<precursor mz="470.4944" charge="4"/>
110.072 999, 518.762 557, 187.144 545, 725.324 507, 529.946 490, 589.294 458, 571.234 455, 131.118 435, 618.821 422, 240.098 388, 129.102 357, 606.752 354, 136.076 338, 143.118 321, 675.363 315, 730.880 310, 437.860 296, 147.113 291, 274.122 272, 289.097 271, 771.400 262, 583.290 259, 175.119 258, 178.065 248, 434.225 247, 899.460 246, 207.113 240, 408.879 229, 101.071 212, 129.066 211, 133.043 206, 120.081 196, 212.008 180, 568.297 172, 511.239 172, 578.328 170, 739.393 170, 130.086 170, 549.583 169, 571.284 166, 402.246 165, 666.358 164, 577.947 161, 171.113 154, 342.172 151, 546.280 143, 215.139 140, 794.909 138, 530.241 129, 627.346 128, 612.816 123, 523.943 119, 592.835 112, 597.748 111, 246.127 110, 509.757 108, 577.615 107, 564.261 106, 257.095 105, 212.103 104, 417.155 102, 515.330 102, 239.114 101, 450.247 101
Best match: IC[Carbamidomethyl]QQLTVHQSIHTGEK
Reliability: near certain
Modifications: carbamidomethylation on C2 | Elemental formula: C79H131N25O26S | Monoisotopic mass: 1877.9418 Da | Error: +3.6 ppm | Intensity explained: 42% | Residues the ladder does not order: S10-I11, T13-E15
Annotated peaks: 110.072 [imm H]; 518.762 [y9^2]; 589.294 [y15^3]; 618.821 [y11^2]; 129.102 [y1-H2O]; 675.363 [y12^2]; 730.880 [y13-NH3^2]; 147.113 [y1]; 274.122 [b2]; 771.400 [y7]; 434.225 [y4]; 899.460 [y8]; 101.071 [imm Q]; 133.043 [imm C(cam)]; 568.297 [y10^2]; 739.393 [y13^2]; 130.086 [y1-NH3]; 571.284 [y5]; 666.358 [y6-H2O]; 794.909 [y14-NH3^2]; 530.241 [b4]; 246.127 [a2]; 509.757 [y9-H2O^2]; 417.155 [int(C[Carbamidomethyl]QQ)]

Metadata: This one is from Homo sapiens. Experimental condition: strain: U2OS; material: cells; method: Q Exactive HF. Digestion of the proteins employed trypsin. Fragmented by HCD.